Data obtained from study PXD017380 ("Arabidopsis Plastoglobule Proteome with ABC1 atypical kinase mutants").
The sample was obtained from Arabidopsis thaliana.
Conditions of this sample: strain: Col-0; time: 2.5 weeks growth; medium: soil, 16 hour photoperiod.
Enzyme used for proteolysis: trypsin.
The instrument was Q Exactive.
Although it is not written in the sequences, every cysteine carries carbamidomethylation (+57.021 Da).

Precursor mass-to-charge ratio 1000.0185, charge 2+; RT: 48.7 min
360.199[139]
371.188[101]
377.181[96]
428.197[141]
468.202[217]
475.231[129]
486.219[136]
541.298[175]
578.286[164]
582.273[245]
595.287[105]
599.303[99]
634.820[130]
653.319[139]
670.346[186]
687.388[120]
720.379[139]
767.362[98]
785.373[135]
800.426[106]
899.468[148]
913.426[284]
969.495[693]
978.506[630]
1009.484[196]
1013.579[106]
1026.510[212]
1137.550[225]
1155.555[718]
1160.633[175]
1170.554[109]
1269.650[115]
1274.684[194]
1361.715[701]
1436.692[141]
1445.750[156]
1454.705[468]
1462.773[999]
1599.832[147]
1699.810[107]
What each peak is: {"b3": 371.188, "b4-H2O": 468.202, "b4": 486.219, "b5-NH3": 582.273, "b5": 599.303, "b6-NH3": 653.319, "b6": 670.346, "b7-H2O": 767.362, "b7": 785.373, "b8": 913.426, "b9-NH3": 1009.484, "b9": 1026.510, "b10-H2O": 1137.550, "b10": 1155.555, "b13-H2O": 1436.692, "b13": 1454.705}
Possible sequences:
#1 QLEDIAS(fo)QLELGEIQLAT (90%)
Modifications: formylation on S7; Formula: C86H143N21O33; Calculated mass: 1998.0157 Da; Mass error: +3.4 ppm; Cleavages seen: 9 of 17; Protein's organism: Arabidopsis thaliana; Neutral mass: 1998.022 Da